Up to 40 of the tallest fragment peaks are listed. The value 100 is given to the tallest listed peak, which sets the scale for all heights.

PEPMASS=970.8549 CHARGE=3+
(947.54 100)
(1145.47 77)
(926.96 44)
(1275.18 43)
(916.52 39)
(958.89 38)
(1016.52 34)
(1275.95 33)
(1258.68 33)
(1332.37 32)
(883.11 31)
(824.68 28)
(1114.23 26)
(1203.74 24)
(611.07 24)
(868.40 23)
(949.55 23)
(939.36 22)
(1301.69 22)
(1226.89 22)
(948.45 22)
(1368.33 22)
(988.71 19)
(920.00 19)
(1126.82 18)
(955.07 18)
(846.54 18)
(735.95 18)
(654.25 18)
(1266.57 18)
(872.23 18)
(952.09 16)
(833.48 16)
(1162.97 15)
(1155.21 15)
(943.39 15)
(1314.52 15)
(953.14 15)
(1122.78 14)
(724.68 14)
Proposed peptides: {"SLRVLDGAVALLDAQSGVEPQTETVWR": "90%"}
Modifications: none | Elemental formula: C127H208N36O42 | Calculated mass: 2909.5247 Da | Mass error: +6.2 ppm | Cleavages seen: 4 of 26 | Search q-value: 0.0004 | From protein: Elongation factor G (fusA, A0A2T5IP98) | Position in protein: 96-122 | Organism: Trichococcus patagoniensis | Residues the ladder does not order: S1-D6, G7-S16, G17-V18, P20-R27
Assignments: 1016.52 y8+ | 1114.23 y21++ | 1145.47 y9+ | 1301.69 y11+

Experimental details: Organism: Trichococcus patagoniensis. Sample details: strain: DSM 18806T; material: cells; treatment: growth at 0 °C; extract: French press lysate, in-gel tryptic digest; fraction: gel slice b. The protease here was trypsin. Acquisition details: instrument LTQ Orbitrap, fragmentation CID. Fragment tolerance: 0.5 m/z.